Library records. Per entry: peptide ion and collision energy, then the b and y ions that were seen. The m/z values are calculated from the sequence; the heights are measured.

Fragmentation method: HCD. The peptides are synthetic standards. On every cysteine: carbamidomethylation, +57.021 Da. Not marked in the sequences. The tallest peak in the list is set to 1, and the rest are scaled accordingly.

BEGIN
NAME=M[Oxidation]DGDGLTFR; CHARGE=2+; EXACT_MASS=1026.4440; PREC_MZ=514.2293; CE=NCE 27
{175.119, 0.120} <y1>
{263.070, 0.693} <b2>
{320.091, 0.109} <b3>
{322.187, 0.314} <y2>
{423.235, 1.000} <y3>
{536.319, 0.091} <y4>
{593.341, 0.607} <y5>
{708.367, 0.274} <y6>
{765.389, 0.660} <y7>
{880.416, 0.272} <y8>
END

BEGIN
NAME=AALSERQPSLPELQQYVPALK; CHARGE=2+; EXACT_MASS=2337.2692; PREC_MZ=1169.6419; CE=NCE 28
{147.113, 0.020} <y1>
{260.197, 0.070} <y2>
{331.234, 0.025} <y3>
{428.287, 1.000} <y4>
{527.355, 0.087} <y5>
{628.341, 0.065} <b6>
{690.419, 0.037} <y6>
{756.400, 0.091} <b7>
{824.936, 0.043} <b15^2>
{906.468, 0.073} <b16^2>
{946.536, 0.028} <y8>
{956.002, 0.027} <b17^2>
{1053.569, 0.258} <b10>
{1279.664, 0.046} <b12>
{1285.715, 0.070} <y11>
{1392.748, 0.038} <b13>
{1520.807, 0.034} <b14>
{1910.997, 0.052} <b17>
END

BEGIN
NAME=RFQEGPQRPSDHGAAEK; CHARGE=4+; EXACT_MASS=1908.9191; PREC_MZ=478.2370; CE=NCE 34
{147.113, 0.164} <y1>
{216.621, 0.016} <b3^2>
{276.155, 0.042} <y2>
{281.143, 0.021} <b4^2>
{304.177, 0.073} <b2>
{306.659, 0.069} <y6^2>
{309.653, 0.009} <b5^2>
{347.193, 0.063} <y3>
{364.172, 0.011} <y7^2>
{418.230, 0.063} <y4>
{422.209, 0.008} <b7^2>
{431.550, 0.027} <y12^3>
{432.235, 0.149} <b3>
{450.557, 0.068} <y13^3>
{456.215, 0.026} <y9^2>
{475.251, 0.305} <y5>
{479.232, 0.281} <b12^3>
{498.240, 0.454} <b13^3>
{500.260, 0.061} <b8^2>
{521.919, 0.258} <b14^3>
{534.265, 0.023} <y10^2>
{536.257, 0.012} <y15^3>
{545.598, 0.133} <b15^3>
{561.278, 0.143} <b4>
{585.280, 0.011} <y16^3>
{588.612, 0.089} <b16^3>
{592.302, 0.022} <b10^2>
{598.294, 0.021} <y11^2>
{612.310, 0.053} <y6>
{618.299, 0.097} <b5>
{646.821, 0.065} <y12^2>
{649.815, 1.000} <b11^2>
{675.331, 0.047} <y13^2>
{718.345, 0.052} <b12^2>
{739.853, 0.023} <y14^2>
{746.856, 0.032} <b13^2>
{782.374, 0.028} <b14^2>
{803.882, 0.030} <y15^2>
{817.893, 0.022} <b15^2>
{843.411, 0.012} <b7>
{911.422, 0.008} <y9>
END

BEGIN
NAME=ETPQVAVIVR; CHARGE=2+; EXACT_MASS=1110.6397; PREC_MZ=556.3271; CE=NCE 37
{175.119, 0.210} <y1>
{231.098, 0.051} <b2>
{274.187, 0.064} <y2>
{279.192, 0.003} <y5^2>
{387.271, 0.191} <y3>
{392.756, 0.007} <y7^2>
{441.282, 0.301} <y8^2>
{456.209, 0.008} <b4>
{486.340, 0.221} <y4>
{491.806, 0.007} <y9^2>
{555.277, 0.004} <b5>
{557.377, 0.862} <y5>
{656.445, 1.000} <y6>
{784.504, 0.404} <y7>
{881.557, 0.434} <y8>
END

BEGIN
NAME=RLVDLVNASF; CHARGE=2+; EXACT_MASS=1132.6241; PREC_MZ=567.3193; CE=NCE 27
{166.086, 0.659} <y1>
{253.118, 0.878} <y2>
{270.192, 0.016} <b2>
{299.190, 0.016} <b5^2>
{324.155, 0.077} <y3>
{348.724, 0.273} <b6^2>
{369.261, 0.055} <b3>
{405.745, 0.479} <b7^2>
{438.198, 0.064} <y4>
{441.264, 0.476} <b8^2>
{484.288, 0.160} <b4>
{484.780, 0.129} <b9^2>
{537.267, 0.018} <y5>
{597.372, 0.614} <b5>
{696.440, 0.915} <b6>
{810.483, 0.802} <b7>
{881.520, 1.000} <b8>
{968.552, 0.395} <b9>
END

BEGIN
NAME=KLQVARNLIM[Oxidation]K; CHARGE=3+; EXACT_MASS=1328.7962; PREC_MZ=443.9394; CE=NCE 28
{147.113, 0.226} <y1>
{242.186, 0.062} <b2>
{294.148, 0.271} <y2>
{317.683, 0.004} <y5^2>
{348.729, 0.020} <b6^2>
{370.245, 0.033} <b3>
{395.734, 0.009} <y6^2>
{405.751, 0.066} <b7^2>
{407.232, 0.065} <y3>
{431.252, 0.066} <y7^2>
{462.293, 0.340} <b8^2>
{469.313, 0.027} <b4>
{480.787, 0.166} <y8^2>
{518.835, 0.247} <b9^2>
{520.316, 0.019} <y4>
{540.350, 0.014} <b5>
{544.816, 0.757} <y9^2>
{592.353, 0.107} <b10^2>
{601.358, 1.000} <y10^2>
{634.359, 0.020} <y5>
{696.452, 0.006} <b6>
{790.460, 0.006} <y6>
{810.494, 0.005} <b7>
{861.497, 0.043} <y7>
{923.578, 0.030} <b8>
{960.566, 0.065} <y8>
{1036.663, 0.015} <b9>
END

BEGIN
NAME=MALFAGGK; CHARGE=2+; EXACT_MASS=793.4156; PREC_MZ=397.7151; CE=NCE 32
{147.113, 0.197} <y1>
{203.085, 0.500} <b2>
{204.134, 0.242} <y2>
{240.134, 0.022} <y5^2>
{261.156, 0.822} <y3>
{316.169, 0.080} <b3>
{332.193, 1.000} <y4>
{332.195, 1.000} <y7^2>
{479.261, 0.730} <y5>
{592.345, 0.580} <y6>
{663.382, 0.554} <y7>
END

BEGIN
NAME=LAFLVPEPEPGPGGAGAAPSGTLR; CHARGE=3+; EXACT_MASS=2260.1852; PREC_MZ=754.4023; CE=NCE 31
{175.119, 0.078} <y1>
{185.128, 0.076} <b2>
{315.682, 0.121} <y6^2>
{332.197, 0.532} <b3>
{445.281, 0.279} <b4>
{446.272, 0.064} <y4>
{533.304, 0.067} <y5>
{544.349, 0.161} <b5>
{556.296, 0.214} <y13^2>
{584.807, 0.063} <y14^2>
{630.357, 0.706} <y6>
{633.333, 1.000} <y15^2>
{701.394, 0.246} <y7>
{746.381, 0.235} <y17^2>
{829.453, 0.457} <y9>
{859.429, 0.147} <y19^2>
{900.490, 0.103} <y10>
{908.963, 0.031} <y20^2>
{957.511, 0.093} <y11>
{996.540, 0.031} <b9>
{1014.533, 0.088} <y12>
{1111.585, 0.134} <y13>
{1168.607, 0.056} <y14>
{1265.660, 0.237} <y15>
END

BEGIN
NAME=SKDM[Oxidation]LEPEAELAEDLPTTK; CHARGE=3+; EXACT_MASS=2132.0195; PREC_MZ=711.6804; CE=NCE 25
{147.113, 0.120} <y1>
{216.134, 0.052} <b2>
{446.261, 0.645} <y4>
{473.713, 0.058} <b8^2>
{494.271, 0.098} <y9^2>
{509.232, 0.177} <b9^2>
{559.345, 0.261} <y5>
{573.753, 0.432} <b10^2>
{591.281, 0.168} <b5>
{630.295, 0.298} <b11^2>
{665.813, 0.199} <b12^2>
{674.372, 0.413} <y6>
{707.359, 0.207} <y13^2>
{720.323, 0.536} <b6>
{730.335, 0.105} <b13^2>
{803.415, 0.754} <y7>
{817.376, 0.081} <b7>
{874.452, 1.000} <y8>
{946.419, 0.197} <b8>
{987.536, 0.263} <y9>
{1017.456, 0.245} <b9>
{1146.498, 0.419} <b10>
END

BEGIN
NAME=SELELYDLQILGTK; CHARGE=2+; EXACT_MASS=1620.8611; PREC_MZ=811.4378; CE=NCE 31
{147.113, 0.052} <y1>
{217.082, 0.750} <b2>
{248.160, 0.044} <y2>
{305.182, 0.281} <y3>
{330.166, 0.385} <b3>
{418.266, 0.264} <y4>
{459.209, 0.397} <b4>
{531.350, 0.148} <y5>
{572.293, 0.105} <b5>
{582.337, 0.013} <y10^2>
{659.409, 0.136} <y6>
{735.356, 0.025} <b6>
{772.493, 0.215} <y7>
{850.383, 0.014} <b7>
{887.520, 0.536} <y8>
{963.467, 0.009} <b8>
{1050.583, 1.000} <y9>
{1091.526, 0.010} <b9>
{1163.667, 0.528} <y10>
{1204.610, 0.008} <b10>
{1292.710, 0.300} <y11>
{1405.794, 0.077} <y12>
END

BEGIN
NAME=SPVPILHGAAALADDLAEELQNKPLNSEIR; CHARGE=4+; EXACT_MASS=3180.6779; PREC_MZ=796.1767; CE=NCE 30
{175.119, 0.143} <y1>
{185.092, 0.714} <b2>
{284.160, 0.646} <b3>
{288.203, 0.208} <y2>
{414.732, 0.070} <y7^2>
{417.246, 0.049} <y3>
{436.753, 0.050} <b9^2>
{472.272, 0.179} <b10^2>
{494.297, 0.051} <b5>
{507.790, 0.393} <b11^2>
{564.332, 0.167} <b12^2>
{599.831, 0.084} <y10^2>
{607.381, 0.062} <b6>
{618.321, 0.073} <y5>
{656.373, 0.207} <y11^2>
{657.364, 0.133} <b14^2>
{714.878, 0.225} <b15^2>
{720.894, 0.228} <y12^2>
{731.405, 0.238} <y6>
{785.415, 0.475} <y13^2>
{785.417, 0.475} <b23^3>
{820.934, 0.709} <y14^2>
{828.457, 0.721} <y7>
{859.109, 0.131} <y24^3>
{877.476, 0.236} <y15^2>
{893.476, 0.056} <b26^3>
{896.803, 0.091} <y25^3>
{922.487, 0.078} <b27^3>
{934.498, 0.077} <y26^3>
{934.989, 0.224} <y16^2>
{935.981, 0.126} <b19^2>
{943.536, 0.151} <b10>
{966.849, 1.000} <y27^3>
{992.503, 0.570} <y17^2>
{999.872, 0.139} <y28^3>
{1014.573, 0.310} <b11>
{1028.021, 0.571} <y18^2>
{1070.595, 0.176} <y9>
{1084.563, 0.203} <y19^2>
{1120.082, 0.172} <y20^2>
{1127.657, 0.095} <b12>
{1198.654, 0.112} <y10>
{1219.630, 0.140} <y23^2>
{1288.159, 0.079} <y24^2>
END